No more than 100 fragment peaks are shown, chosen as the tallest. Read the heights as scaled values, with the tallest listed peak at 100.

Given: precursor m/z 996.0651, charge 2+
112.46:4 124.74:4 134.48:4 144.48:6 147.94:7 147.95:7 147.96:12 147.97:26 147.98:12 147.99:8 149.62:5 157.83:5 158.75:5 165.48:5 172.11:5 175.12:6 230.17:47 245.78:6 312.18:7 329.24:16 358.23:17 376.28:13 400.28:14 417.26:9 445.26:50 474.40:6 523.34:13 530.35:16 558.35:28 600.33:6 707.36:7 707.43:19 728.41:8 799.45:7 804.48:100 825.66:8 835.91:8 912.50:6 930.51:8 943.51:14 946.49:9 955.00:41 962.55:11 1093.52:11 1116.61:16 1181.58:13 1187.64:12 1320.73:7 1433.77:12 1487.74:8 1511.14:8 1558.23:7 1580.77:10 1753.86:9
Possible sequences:
- (+229.16)-QSLPTSSVSAPPSFK(+229.16) (almost certain)
PTMs: a TMT 6/10/11-plex tag on the N-terminus and a TMT 6/10/11-plex tag on K15; Calculated monoisotopic mass: 1990.1141 Da; Backbone bonds with an ion: 10 of 14; From protein: E3 SUMO-protein ligase RanBP2 (RANBP2, A0A8C0PI74); Organism: Canis lupus; Neutral mass: 1990.116 Da
Annotated peaks: 230.17 [cleaved tag], 358.23 [b1], 376.28 [y1], 417.26 [a2], 445.26 [b2], 523.34 [y2], 530.35 [a3], 558.35 [b3], 707.43 [y4], 804.48 [y5], 912.50 [b7-H2O], 930.51 [b7], 962.55 [y7], 1116.61 [b9], 1187.64 [b10], 1433.77 [y12]

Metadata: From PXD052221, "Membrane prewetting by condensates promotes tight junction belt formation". This one is from Canis lupus familiaris. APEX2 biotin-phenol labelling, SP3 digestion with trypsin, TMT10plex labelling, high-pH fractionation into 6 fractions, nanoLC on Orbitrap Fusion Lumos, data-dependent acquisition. Experimental condition: strain: MDCK-II. The proteins underwent trypsin digestion. The instrument used was Orbitrap Fusion Lumos.